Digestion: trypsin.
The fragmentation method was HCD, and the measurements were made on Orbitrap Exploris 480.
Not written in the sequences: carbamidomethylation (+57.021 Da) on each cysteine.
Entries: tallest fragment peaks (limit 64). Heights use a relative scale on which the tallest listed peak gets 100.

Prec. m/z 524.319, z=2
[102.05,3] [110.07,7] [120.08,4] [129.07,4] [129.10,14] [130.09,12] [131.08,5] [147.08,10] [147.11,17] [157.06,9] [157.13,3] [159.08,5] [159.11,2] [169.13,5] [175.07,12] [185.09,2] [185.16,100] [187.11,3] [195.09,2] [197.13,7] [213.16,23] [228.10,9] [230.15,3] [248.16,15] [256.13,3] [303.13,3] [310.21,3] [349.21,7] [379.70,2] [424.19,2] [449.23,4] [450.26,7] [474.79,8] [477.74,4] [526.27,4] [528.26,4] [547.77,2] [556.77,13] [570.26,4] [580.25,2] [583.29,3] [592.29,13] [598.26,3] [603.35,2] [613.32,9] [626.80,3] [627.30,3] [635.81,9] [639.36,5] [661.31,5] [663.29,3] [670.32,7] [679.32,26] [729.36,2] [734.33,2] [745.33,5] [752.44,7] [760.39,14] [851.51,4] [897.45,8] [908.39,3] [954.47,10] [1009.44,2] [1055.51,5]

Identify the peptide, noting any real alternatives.
- VPVLIGGHGAK [99%]

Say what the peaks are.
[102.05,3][unassigned] [110.07,7][immonium H] [120.08,4][unassigned] [129.07,4][unassigned] [129.10,14][y1-H2O+] [130.09,12][y1-NH3+] [131.08,5][unassigned] [147.08,10][unassigned] [147.11,17][y1+] [157.06,9][unassigned] [157.13,3][unassigned] [159.08,5][unassigned] [159.11,2][unassigned] [169.13,5][a2+] [175.07,12][unassigned] [185.09,2][unassigned] [185.16,100][unassigned] [187.11,3][unassigned] [195.09,2][unassigned] [197.13,7][b2+] [213.16,23][unassigned] [228.10,9][unassigned] [230.15,3][unassigned] [248.16,15][unassigned] [256.13,3][unassigned] [303.13,3][unassigned] [310.21,3][unassigned] [349.21,7][unassigned] [379.70,2][unassigned] [424.19,2][unassigned] [449.23,4][unassigned] [450.26,7][unassigned] [474.79,8][y10++] [477.74,4][unassigned] [526.27,4][y6+] [528.26,4][unassigned] [547.77,2][unassigned] [556.77,13][unassigned] [570.26,4][unassigned] [580.25,2][unassigned] [583.29,3][unassigned] [592.29,13][unassigned] [598.26,3][unassigned] [603.35,2][unassigned] [613.32,9][unassigned] [626.80,3][unassigned] [627.30,3][unassigned] [635.81,9][unassigned] [639.36,5][y7+] [661.31,5][unassigned] [663.29,3][unassigned] [670.32,7][unassigned] [679.32,26][unassigned] [729.36,2][unassigned] [734.33,2][unassigned] [745.33,5][unassigned] [752.44,7][y8+] [760.39,14][unassigned] [851.51,4][y9+] [897.45,8][unassigned] [908.39,3][unassigned] [954.47,10][unassigned] [1009.44,2][unassigned] [1055.51,5][unassigned]

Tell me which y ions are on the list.
y1, y6, y7, y8, y9 and y10.

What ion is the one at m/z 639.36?
Identity of m/z 639.36: y7+ - the last 7 residues (IGGHGAK), charge 1+.

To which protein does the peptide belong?
LLM class F420-dependent oxidoreductase (C0Q91_05045, A0A2A2UGT0, Streptomyces albidoflavus), residues 170 to 180.